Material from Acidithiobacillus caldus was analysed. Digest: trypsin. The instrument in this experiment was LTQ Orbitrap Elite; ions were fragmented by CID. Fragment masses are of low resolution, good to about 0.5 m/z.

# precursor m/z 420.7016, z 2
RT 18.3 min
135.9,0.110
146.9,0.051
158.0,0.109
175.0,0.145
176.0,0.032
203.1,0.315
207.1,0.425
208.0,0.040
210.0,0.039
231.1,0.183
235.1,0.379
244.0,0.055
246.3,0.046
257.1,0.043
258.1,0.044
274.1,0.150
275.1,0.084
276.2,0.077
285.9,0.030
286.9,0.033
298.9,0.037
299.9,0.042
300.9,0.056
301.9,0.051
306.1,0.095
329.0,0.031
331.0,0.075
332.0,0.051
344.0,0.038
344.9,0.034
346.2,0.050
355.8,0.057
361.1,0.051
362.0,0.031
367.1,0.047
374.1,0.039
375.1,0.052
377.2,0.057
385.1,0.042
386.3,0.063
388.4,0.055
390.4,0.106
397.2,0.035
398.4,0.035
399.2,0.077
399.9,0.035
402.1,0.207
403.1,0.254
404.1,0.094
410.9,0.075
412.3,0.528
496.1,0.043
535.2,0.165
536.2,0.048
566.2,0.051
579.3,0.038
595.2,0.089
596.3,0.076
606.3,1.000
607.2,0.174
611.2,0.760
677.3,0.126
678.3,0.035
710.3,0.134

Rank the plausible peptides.
1. YAAMEQK - 99%

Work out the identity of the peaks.
ion	m/z
y(5)	606.3
a(2)	207.1
b(2)	235.1
y(5)+i	607.2
y(4)	535.2
y(6)	677.3
b(3)	306.1
y(3)	404.1
y(2)	275.1
y(3)-18	386.3
b(5)	566.2
y(4)+i	536.2
y(2)-17	258.1
y(2)-18	257.1
y(6)+i	678.3

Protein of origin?
LysR family transcriptional regulator (BAE30_09255, A0A1E7YUL1), residues 96 to 102 (not unique: other genes encoding it, 1).

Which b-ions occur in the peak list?
b2, b3 and b5.

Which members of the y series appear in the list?
y2, y3, y4, y5 and y6.

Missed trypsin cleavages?
It has none.